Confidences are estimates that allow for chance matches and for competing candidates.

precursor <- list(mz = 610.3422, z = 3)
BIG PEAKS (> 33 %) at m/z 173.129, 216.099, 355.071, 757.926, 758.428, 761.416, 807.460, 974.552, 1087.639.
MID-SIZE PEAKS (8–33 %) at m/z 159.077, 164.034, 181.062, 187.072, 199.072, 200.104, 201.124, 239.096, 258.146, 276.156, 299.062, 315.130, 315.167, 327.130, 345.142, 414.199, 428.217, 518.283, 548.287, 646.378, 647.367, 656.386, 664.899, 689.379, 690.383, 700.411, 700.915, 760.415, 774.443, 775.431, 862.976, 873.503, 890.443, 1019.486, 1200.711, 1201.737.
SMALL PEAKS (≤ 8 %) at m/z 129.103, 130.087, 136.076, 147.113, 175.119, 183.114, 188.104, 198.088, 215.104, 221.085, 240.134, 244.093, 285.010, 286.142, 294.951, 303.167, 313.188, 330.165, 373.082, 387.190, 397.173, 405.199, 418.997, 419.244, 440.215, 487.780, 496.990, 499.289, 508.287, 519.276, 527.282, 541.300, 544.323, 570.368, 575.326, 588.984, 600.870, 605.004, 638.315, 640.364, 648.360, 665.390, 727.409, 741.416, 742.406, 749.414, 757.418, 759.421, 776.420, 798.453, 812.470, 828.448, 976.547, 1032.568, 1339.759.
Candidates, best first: {"SQVDAQLLTVQKLEEK": 0.99}
Mods: none | Formula: C79H137N21O28 | Calculated monoisotopic mass: 1827.9942 Da | Intensity explained: 60% | Bond coverage: 14 of 15 | Source protein: E3 ubiquitin-protein ligase BRE1B (RNF40, O75150) | Observed mass: 1828.005 Da
Marked peaks: 216.099 (b_2), 807.460 (y_14^2), 974.552 (y_8), 1087.639 (y_9), 758.428 (y_13^2 13C), 173.129 (TV-CO internal), 757.926 (y_13^2), 873.503 (y_7), 315.130 (DAQ internal), 700.915 (y_12^2 13C), 700.411 (y_12^2), 428.217 (DAQL internal), 1200.711 (y_10), 774.443 (y_6), 276.156 (y_2), 187.072 (DA internal), 199.072 (b_2-NH3), 656.386 (y_11-NH3^2), 647.367 (b_12-H2O^2), 201.124 (TV internal), 664.899 (y_11^2), 862.976 (y_15-NH3^2), 200.104 (AQ internal), 646.378 (y_5), 159.077 (DA-CO internal), 518.283 (y_4), 414.199 (QVDA internal), 315.167 (b_3), 258.146 (y_2-H2O), 215.104 (VD internal), 147.113 (y_1), 405.199 (y_3), 129.103 (y_1-H2O), 487.780 (y_8^2), 198.088 (b_2-H2O), 313.188 (AQL internal), 286.142 (VDA internal), 798.453 (y_14-H2O^2), 130.087 (y_1-NH3), 188.104 (a_2), 749.414 (y_13-NH3^2), 600.870 (y_10^2), 387.190 (y_3-H2O), 183.114 (TV-H2O internal), 499.289 (QKLE internal), 544.323 (y_9^2)

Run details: organism=Homo sapiens. The sample was digested using trypsin. The peptide ions were fragmented by HCD.